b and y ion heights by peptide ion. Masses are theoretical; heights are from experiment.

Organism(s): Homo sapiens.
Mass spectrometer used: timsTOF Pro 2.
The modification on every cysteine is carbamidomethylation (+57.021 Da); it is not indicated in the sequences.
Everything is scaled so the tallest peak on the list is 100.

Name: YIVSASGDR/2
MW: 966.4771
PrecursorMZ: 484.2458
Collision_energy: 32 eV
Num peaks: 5
290.1459 42 y2+
434.1994 62 y4+
505.2365 57 y5+
592.2686 33 y6+
691.3369 100 y7+

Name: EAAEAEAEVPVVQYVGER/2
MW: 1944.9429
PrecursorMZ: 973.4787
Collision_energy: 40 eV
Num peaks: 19
304.1616 49 y2+
401.1667 64 b4+
460.2514 68 y4+
472.2038 63 b5+
601.2464 62 b6+
623.3148 40 y5+
672.2835 57 b7+
751.3734 66 y6+
801.3261 57 b8+
850.4418 70 y7+
900.3945 100 b9+
949.5101 12 y8+
1046.5629 91 y9+
1145.6313 43 y10+
1195.5841 37 b12+
1274.6740 38 y11+
1323.6427 14 b13+
1345.7111 61 y12+
1545.7908 76 y14+

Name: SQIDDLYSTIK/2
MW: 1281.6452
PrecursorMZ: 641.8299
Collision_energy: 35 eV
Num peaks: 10
216.0979 98 b2+
361.2445 82 y3+
448.2766 93 y4+
559.2358 57 b5+
611.3399 100 y5+
724.4240 60 y6+
839.4509 56 y7+
954.4778 63 y8+
1067.5619 59 y9+
1195.6205 11 y10+

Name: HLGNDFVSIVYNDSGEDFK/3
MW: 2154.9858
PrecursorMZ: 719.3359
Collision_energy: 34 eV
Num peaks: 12
537.2416 52 b5+
595.2722 100 y5+
684.3100 90 b6+
783.3784 53 b7+
810.3831 71 y14++
911.3741 43 y8+
953.4287 62 y17++
983.4945 56 b9+
1074.4375 76 y9+
1082.5629 80 b10+
1173.5059 57 y10+
1245.6262 10 b11+

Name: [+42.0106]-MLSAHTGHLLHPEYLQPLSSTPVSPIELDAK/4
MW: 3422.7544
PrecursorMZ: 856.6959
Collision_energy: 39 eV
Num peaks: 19
218.1499 43 y2+
393.2238 47 y7++
534.8004 100 y10++
582.2704 28 b5+
785.4404 41 y7+
815.3958 82 b14++
841.4540 41 y16++
871.9378 43 b15++
872.4724 78 y8+
935.9671 62 b16++
990.4825 52 b9+
1041.0355 55 b18++
1068.5935 60 y10+
1084.5515 45 b19++
1103.5667 30 b10+
1169.6412 30 y11+
1240.6255 54 b11+
1256.6732 15 y12+
1343.7053 22 y13+

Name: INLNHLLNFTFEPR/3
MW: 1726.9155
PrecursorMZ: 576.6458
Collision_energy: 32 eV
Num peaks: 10
272.1717 100 y2+
548.2827 48 y4+
592.3202 27 b5+
649.3304 77 y5+
705.4042 55 b6+
796.3988 56 y6+
807.9230 61 y13++
818.4883 50 b7+
910.4418 24 y7+
1023.5258 67 y8+

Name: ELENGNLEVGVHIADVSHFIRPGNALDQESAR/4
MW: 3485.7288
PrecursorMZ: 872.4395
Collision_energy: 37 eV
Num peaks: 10
243.1339 80 b2+
543.2409 48 b5+
590.2892 38 y5+
657.2839 100 b6+
770.3679 25 b7+
855.9371 71 y15++
998.4789 26 b9+
1042.0194 66 y19++
1098.5614 44 y20++
1359.1913 60 y25++

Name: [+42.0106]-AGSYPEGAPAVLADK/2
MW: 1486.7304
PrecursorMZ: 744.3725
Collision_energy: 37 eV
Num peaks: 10
258.1085 92 b3+
333.1768 78 y3+
421.1718 100 b4+
446.2609 61 y4+
713.4192 60 y7+
841.4778 100 y9+
970.5204 10 y10+
1067.5731 89 y11+
1230.6365 37 y12+
1317.6685 61 y13+